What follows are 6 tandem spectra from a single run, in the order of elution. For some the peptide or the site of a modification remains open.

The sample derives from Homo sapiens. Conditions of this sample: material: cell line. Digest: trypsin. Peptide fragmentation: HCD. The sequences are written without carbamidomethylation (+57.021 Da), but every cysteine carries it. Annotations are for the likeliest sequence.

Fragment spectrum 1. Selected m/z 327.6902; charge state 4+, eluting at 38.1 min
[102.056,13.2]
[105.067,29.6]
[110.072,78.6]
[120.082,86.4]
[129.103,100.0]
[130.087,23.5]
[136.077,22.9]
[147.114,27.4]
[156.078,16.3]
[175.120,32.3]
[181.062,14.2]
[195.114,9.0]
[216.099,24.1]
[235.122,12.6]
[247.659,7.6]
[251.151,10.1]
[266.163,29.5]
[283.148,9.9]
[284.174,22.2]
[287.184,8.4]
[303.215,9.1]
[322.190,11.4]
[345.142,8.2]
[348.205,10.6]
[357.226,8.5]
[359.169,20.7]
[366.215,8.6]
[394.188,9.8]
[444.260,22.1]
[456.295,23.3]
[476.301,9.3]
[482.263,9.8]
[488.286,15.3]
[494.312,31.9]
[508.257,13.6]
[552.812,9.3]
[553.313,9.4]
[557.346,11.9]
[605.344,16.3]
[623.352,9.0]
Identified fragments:
ion	m/z
y1+	147.114
y2+	284.174
y4+	494.312
y4++	247.659
y5+	623.352
y6+++	251.151
y1-H2O+	129.103
y1-NH3+	130.087
y2-H2O+	266.163
y4-H2O+	476.301
y5-H2O+	605.344
y8-H2O++	488.286
y9-NH3++	552.812
internal SQE	345.142
internal PLH	348.205
Imm-E	102.056
Imm-H	110.072
y9-NH3++ isotope	553.313
Best hit: VSQELKEPLHK [confident, 99%]
Chemical formula: C58H98N16O18
Order not shown by the fragments: V1-L5, P8-L9

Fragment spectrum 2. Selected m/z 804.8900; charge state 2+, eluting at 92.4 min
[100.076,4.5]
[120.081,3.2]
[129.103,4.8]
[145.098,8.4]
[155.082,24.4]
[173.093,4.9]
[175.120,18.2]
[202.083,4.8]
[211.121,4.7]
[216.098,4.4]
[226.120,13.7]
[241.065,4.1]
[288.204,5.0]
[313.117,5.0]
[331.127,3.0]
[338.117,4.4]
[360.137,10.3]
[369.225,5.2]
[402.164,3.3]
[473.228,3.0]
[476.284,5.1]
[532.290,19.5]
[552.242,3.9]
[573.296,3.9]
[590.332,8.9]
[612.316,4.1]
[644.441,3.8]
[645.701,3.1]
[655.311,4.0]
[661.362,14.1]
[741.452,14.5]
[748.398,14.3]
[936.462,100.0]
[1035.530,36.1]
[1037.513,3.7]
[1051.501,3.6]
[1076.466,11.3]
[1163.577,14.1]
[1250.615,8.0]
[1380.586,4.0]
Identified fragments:
ion	m/z
y1+	175.120
y2+	288.204
y4+	476.284
y5+	590.332
y6+	661.362
y7+	748.398
y9+	936.462
y10+	1035.530
y12+	1250.615
b2+	173.093
y5-NH3+	573.296
b2-H2O+	155.082
b3-H2O+	226.120
b7-H2O+	655.311
a2+	145.098
internal NS	202.083
internal SQ	216.098
internal N(+0.98)SQ-H2O	313.117
internal N(+0.98)SQ	331.127
internal AN(+0.98)SQ	402.164
Best hit: ATAN(+0.98)SQVMGSANSTLR [confident, 98%]
Chemical formula: C63H109N21O26S
Order not shown by the fragments: A1-T2, A3-N4, S5-Q6, M8-G9, S13-T14

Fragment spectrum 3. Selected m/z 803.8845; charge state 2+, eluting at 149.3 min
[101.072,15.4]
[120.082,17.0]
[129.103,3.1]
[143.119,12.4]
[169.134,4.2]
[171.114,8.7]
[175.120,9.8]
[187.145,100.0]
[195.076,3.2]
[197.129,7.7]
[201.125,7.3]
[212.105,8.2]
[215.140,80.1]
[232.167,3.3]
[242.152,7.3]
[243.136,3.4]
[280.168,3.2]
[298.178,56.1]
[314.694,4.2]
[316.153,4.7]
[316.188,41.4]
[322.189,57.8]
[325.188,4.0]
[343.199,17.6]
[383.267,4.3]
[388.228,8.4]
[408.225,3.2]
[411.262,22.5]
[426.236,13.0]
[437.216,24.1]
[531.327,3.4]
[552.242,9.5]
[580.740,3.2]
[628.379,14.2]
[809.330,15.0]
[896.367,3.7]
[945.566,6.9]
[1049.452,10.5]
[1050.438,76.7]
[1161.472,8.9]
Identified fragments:
ion	m/z
y1+	175.120
y2+	322.189
y3+	437.216
y4+	552.242
y6+	809.330
y7+	896.367
y9+	1050.438
b2+	215.140
b3+	316.188
y10-NH3+	1161.472
y10-H2O++	580.740
b2-H2O+	197.129
b3-H2O+	298.178
b4-H2O+	411.262
a2+	187.145
internal LQ	242.152
internal TLQ-H2O	325.188
internal TLQ	343.199
Imm-Q	101.072
Imm-F	120.082
Best hit: TITLQPGSPCN(+0.98)DFR [confident, 99%]
Chemical formula: C68H107N19O24S
Order not shown by the fragments: T1-I2, L4-Q5, P6-G7, P9-C10

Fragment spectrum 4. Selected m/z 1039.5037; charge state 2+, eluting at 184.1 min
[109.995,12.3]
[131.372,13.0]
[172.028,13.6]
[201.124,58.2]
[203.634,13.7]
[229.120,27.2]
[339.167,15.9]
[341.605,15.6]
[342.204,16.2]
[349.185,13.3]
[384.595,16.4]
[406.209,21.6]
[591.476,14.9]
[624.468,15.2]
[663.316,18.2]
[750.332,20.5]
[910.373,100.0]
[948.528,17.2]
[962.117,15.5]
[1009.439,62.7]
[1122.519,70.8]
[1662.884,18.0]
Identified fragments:
ion	m/z
y3+	349.185
y4+	406.209
y6+	663.316
y7+	750.332
y8+	910.373
y9+	1009.439
y10+	1122.519
b2+	229.120
b3+	342.204
a2+	201.124
Best hit: DILSN(+0.98)GQQVLVCSQEGSSR [likely, 75%]; alternatively DILSNGQ(+0.98)QVLVCSQEGSSR [unlikely, 10%]; alternatively DILSNGQQ(+0.98)VLVCSQEGSSR [unlikely, 5%]; alternatively DILSNGQQVLVCSQEGSSR with an M+1 precursor [unlikely, 5%]

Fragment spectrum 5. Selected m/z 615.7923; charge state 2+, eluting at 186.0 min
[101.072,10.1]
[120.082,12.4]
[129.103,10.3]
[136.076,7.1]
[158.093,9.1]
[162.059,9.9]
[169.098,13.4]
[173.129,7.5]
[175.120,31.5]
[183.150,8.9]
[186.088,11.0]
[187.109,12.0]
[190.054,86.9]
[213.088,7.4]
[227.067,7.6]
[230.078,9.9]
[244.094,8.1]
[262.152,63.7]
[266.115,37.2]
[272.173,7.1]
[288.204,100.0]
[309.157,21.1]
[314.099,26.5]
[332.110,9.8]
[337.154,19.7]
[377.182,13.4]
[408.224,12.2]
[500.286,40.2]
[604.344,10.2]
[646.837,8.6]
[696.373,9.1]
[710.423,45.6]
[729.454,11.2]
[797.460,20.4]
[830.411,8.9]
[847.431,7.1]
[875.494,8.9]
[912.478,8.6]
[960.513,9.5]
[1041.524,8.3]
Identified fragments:
ion	m/z
y1+	175.120
y2+	288.204
y4+	500.286
y6+	710.423
y7+	797.460
y8+	912.478
y9+	1041.524
b1+	190.054
y1-NH3+	158.093
a1+	162.059
internal PD	213.088
internal EDS-H2O	314.099
internal EDS	332.110
Best hit: (+42.01)-M(+15.99)EDSPLPDLR [confident, 99%]
Chemical formula: C51H83N13O20S
Order not shown by the fragments: P5-L6, P7-D8

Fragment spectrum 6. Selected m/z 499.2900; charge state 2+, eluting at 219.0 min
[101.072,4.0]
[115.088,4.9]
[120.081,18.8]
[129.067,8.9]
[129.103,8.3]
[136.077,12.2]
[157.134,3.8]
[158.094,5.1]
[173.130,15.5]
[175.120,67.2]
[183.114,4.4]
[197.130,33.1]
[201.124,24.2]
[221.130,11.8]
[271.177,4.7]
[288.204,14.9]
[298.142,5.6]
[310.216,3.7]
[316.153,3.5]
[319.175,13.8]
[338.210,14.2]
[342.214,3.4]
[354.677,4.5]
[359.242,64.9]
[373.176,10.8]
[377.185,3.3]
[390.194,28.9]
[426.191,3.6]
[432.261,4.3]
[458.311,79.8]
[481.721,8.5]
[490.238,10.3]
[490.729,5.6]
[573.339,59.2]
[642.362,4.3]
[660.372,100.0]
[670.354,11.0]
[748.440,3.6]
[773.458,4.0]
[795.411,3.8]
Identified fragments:
ion	m/z
y1+	175.120
y2+	288.204
y3+	359.242
y4+	458.311
y5+	573.339
y6+	660.372
y7+	773.458
b3+	338.210
y1-NH3+	158.094
y2-NH3+	271.177
y3-NH3+	342.214
y6-H2O+	642.362
a2+	197.130
a3+	310.216
internal LS-CO	173.130
internal LS-H2O	183.114
internal LS	201.124
internal LSD-H2O	298.142
internal LSD	316.153
internal SDVA	373.176
Imm-Q	101.072
Best hit: (-17.03)-QILSDVAIR [confident, 99%]
Chemical formula: C44H76N12O14
Order not shown by the fragments: Q1-I2